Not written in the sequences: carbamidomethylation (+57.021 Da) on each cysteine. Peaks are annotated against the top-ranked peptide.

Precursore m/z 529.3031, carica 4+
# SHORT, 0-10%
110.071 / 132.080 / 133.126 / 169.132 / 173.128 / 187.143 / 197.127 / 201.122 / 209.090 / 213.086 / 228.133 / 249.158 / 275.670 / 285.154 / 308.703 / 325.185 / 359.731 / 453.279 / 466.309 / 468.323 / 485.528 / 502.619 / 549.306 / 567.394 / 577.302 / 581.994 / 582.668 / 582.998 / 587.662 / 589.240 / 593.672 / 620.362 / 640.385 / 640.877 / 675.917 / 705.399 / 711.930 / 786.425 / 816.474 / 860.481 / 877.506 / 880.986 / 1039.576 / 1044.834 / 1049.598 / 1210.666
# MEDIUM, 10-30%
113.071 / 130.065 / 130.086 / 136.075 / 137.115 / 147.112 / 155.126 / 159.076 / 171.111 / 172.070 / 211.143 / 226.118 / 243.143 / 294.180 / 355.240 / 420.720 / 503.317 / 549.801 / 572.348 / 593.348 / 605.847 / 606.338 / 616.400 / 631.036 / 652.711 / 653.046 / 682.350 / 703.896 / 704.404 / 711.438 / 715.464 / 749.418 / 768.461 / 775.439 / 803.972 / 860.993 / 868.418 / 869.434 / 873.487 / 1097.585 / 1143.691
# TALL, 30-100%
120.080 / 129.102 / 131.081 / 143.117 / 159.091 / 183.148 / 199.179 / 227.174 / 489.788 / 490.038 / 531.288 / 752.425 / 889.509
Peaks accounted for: 120.08 immonium F; 129.10 y1-H2O; 130.09 y1-NH3; 131.08 a2; 136.08 immonium Y; 147.11 y1; 159.08 b2; 228.13 a3; 294.18 y2; 325.19 internal PIN; 453.28 internal PINK; 489.79 y17⁴⁺; 490.04 y17⁴⁺ 13C; 549.31 y9²⁺; 582.67 y15³⁺; 593.35 b6-H2O; 605.85 y10²⁺; 620.36 y16³⁺; 652.71 y17³⁺; 653.05 y17³⁺ 13C; 703.90 y12²⁺; 705.40 precursor³⁺; 749.42 y6; 752.43 y13²⁺; 816.47 y14²⁺; 860.48 y7-NH3; 873.49 y15²⁺; 877.51 y7; 1097.59 y9; 1210.67 y10
Peptide: GTPINKPPVLGYKDLNLFK
Confidence: 99%
Error: -4.8 ppm
Intensity explained: 35%
Cleavages seen: 12 of 18
Protein: AT-rich interactive domain-containing protein 4A (ARID4A, P29374)
Organism: Homo sapiens
Measured neutral mass: 2113.183 Da

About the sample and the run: Source species: Homo sapiens. The sample: extract: whole proteome; method: triplex SILAC (light/medium/heavy), basic reversed-phase fractionation, Q Exactive; silac mix: light lenalidomide 1 uM, medium lenalidomide 10 uM, heavy DMSO; fraction: 23. Digestion protease: trypsin. Method used for fragmentation: HCD.